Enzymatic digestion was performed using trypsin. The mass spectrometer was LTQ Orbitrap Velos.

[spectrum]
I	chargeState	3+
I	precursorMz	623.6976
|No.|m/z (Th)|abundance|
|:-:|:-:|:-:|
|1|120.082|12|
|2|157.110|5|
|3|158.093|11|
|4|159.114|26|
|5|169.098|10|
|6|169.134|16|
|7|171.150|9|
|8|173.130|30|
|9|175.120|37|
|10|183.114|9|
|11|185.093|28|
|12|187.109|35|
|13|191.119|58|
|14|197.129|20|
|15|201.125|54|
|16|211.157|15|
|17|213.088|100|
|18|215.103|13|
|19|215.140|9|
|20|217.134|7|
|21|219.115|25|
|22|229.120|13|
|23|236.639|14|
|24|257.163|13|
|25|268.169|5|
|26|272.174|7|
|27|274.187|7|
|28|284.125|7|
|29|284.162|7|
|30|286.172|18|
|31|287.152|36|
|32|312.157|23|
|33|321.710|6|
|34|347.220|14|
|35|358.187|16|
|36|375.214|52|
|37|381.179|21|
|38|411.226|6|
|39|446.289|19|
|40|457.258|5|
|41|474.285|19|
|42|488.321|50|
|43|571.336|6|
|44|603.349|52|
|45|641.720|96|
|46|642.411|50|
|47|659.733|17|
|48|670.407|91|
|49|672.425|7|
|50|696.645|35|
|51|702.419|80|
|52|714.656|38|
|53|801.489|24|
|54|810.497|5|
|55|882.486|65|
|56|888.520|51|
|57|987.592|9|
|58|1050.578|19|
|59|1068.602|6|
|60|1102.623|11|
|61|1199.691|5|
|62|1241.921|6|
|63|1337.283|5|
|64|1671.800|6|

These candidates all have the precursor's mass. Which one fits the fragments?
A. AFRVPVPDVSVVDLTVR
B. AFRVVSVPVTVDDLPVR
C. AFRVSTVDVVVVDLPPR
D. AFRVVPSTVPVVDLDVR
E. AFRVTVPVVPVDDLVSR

Answer: A
Matched fragment ions of the b and y series: 17 for A, 5 for B, 5 for C, 6 for D and 4 for E.

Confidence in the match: near certain, 99%
Peak assignments: 120.08 [imm. F] | 157.11 [y1-H2O] | 158.09 [y1-NH3] | 159.11 [int VS-CO] | 169.10 [int VS-H2O] | 169.13 [int VP-CO] | 173.13 [int TV-CO] | 175.12 [y1] | 183.11 [int TV-H2O] | 185.09 [int PD-CO] | 187.11 [int VS] | 191.12 [a2] | 197.13 [int VP] | 201.13 [int TV] | 213.09 [int PD] | 215.10 [int DV] | 215.14 [int LT] | 219.12 [b2] | 229.12 [int DL] | 257.16 [y2-NH3] | 274.19 [y2] | 286.17 [b5^2+] | 312.16 [int VPD] | 347.22 [a3] | 358.19 [b3-NH3] | 375.21 [b3] | 411.23 [int VPDV] | 446.29 [a4] | 457.26 [b4-NH3] | 474.29 [b4] | 488.32 [y4] | 571.34 [b5] | 603.35 [y5] | 642.41 [a6] | 670.41 [b6] | 702.42 [y6] | 801.49 [y7] | 882.49 [b8] | 888.52 [y8] | 987.59 [y9] | 1050.58 [b10-H2O] | 1068.60 [b10] | 1102.62 [y10]